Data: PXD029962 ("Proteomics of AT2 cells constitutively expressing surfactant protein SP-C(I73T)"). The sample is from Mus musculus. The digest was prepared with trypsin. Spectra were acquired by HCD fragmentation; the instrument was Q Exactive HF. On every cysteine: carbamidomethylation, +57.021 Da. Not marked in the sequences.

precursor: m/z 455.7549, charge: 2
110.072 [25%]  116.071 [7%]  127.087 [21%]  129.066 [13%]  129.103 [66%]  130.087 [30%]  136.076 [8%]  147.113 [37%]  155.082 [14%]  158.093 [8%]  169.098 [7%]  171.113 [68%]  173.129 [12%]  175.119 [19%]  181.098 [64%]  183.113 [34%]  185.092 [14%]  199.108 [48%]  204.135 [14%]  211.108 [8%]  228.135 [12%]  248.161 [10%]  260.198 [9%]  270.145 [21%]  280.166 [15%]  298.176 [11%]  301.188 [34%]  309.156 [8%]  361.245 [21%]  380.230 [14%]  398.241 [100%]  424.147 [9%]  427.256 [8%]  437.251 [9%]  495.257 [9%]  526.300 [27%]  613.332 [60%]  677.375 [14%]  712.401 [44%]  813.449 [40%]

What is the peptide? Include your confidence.
PTVSAGPPGK [0.99]

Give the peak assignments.
147.11 = y1 | 204.14 = y2 | 301.19 = y3 | 398.24 = y4 | 228.14 = y5++ | 526.30 = y6 | 613.33 = y7 | 712.40 = y8 | 813.45 = y9 | 199.11 = b2 | 298.18 = b3 | 129.10 = y1-H2O | 130.09 = y1-NH3 | 380.23 = y4-H2O | 181.10 = b2-H2O | 280.17 = b3-H2O | 495.26 = b6-H2O | 171.11 = a2 | 127.09 = int. GP-CO | 129.07 = int. AG | 155.08 = int. GP | 309.16 = int. GPPG

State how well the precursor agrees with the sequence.
Using the theoretical m/z of 455.7533, one obtains an error of +3.6 ppm.